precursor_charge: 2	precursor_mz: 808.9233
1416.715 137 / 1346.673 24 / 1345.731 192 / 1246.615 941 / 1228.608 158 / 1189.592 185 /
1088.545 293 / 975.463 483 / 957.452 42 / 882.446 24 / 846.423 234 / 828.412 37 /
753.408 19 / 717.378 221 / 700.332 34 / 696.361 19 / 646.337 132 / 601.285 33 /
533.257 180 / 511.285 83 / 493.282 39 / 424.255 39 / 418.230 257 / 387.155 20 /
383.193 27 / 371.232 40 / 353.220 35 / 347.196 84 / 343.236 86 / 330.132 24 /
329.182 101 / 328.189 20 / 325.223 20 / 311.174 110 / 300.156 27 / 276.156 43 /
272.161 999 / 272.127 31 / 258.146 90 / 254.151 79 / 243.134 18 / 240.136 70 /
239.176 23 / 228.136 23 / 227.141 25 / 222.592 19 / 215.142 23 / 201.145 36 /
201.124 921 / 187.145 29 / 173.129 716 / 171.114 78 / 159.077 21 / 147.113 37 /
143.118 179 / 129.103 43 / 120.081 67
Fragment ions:
  147.113 y1
  276.156 y2
  347.196 y3
  418.230 y4
  533.257 y5
  646.337 y6
  717.378 y7
  846.423 y8
  975.463 y9
  1088.545 y10
  1189.592 y11
  1246.615 y12
  1416.715 y14
  201.124 b2
  272.161 b3
  371.232 b4
  129.103 y1-18
  258.146 y2-18
  329.182 y3-18
  828.412 y8-18
  957.452 y9-18
  1228.608 y12-18
  254.151 b3-18
  353.220 b4-18
  511.285 b6-18
  753.408 b8-18
  173.129 a2
  343.236 a4
  143.118 internal AV-28
  159.077 internal GT
  171.114 internal AV
  228.136 internal AVG
  243.134 internal IE
  272.127 internal AAE
  300.156 internal ALD
  330.132 internal EEA
  387.155 internal DAAE
Best candidate: SIAVGTIEEALDAAEK
Confidence in the match: 99%
Modifications: none
Theoretical neutral mass: 1615.8305 Da
Bonds covered: 14 of 15
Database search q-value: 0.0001
Observed mass: 1615.832 Da

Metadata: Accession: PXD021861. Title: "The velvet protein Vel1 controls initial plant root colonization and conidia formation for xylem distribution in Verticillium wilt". The sample is from Verticillium dahliae JR2. The sample: strain: JR2; material: mycelium; medium: potato dextrose medium; time: 72 h growth; extract: GFP-Trap affinity pull-down. Proteins were proteolysed with trypsin. Which instrument? Q Exactive HF. Fragment peaks have been charge-reduced to 1+ wherever their charge could be determined.